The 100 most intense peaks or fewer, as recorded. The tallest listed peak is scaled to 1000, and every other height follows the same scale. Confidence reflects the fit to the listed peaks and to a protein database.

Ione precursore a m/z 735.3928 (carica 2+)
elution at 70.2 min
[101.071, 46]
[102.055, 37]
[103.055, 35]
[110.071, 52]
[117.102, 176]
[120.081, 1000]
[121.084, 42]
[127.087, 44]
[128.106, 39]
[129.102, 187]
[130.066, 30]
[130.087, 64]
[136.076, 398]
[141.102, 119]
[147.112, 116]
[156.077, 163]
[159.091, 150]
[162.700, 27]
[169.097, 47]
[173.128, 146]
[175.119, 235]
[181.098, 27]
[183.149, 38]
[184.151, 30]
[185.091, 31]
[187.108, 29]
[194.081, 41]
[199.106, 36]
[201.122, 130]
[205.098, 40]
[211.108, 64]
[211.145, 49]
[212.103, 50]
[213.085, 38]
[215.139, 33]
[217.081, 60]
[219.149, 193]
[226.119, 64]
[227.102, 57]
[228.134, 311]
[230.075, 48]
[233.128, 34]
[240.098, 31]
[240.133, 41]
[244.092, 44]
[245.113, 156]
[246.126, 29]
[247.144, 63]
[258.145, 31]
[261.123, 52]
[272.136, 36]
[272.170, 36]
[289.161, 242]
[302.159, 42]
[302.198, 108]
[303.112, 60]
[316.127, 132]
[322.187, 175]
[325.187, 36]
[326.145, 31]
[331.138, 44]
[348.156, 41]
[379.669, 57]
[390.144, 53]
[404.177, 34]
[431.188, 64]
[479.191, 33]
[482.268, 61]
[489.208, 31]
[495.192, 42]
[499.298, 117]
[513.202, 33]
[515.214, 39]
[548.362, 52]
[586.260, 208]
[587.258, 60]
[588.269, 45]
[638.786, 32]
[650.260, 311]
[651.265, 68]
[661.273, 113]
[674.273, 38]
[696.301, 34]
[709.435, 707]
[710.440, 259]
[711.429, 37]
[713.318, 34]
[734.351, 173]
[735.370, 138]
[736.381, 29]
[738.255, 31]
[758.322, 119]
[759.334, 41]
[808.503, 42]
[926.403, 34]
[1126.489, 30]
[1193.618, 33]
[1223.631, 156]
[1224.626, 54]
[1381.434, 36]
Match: FVGDDQVPLPNLR
Confidence: 90%
Molecular formula: C66H104N18O20
Theoretical neutral mass: 1468.7674 Da
Precursor error: +2.5 ppm
Bonds covered: 5 of 12
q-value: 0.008
Neutral mass: 1468.771 Da
Annotation: 101.071 = immonium Q, 120.081 = immonium F, 121.084 = immonium F iso1, 175.119 = y1, 219.149 = a2, 247.144 = b2, 325.187 = int(QVP), 482.268 = y4-NH3, 499.298 = y4, 709.435 = y6, 710.440 = y6 iso1, 808.503 = y7, 1223.631 = y11, 1224.626 = y11 iso1

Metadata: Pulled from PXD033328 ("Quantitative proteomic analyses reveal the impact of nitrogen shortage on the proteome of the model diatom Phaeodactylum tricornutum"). The material is from Phaeodactylum tricornutum. 20 µg protein stacked in NuPAGE gel, in-gel trypsin digestion, tip-based strong cation exchange into 4 fractions, C18 desalting; nanoLC (Reprosil C18, 140 min gradient) on Q Exactive HF, data-dependent MS/MS. Conditions of this sample: strain: Pt1 CCMP2561; material: cells; time: 7 days. The digesting enzyme was trypsin. Spectra were recorded on Q Exactive HF using HCD fragmentation.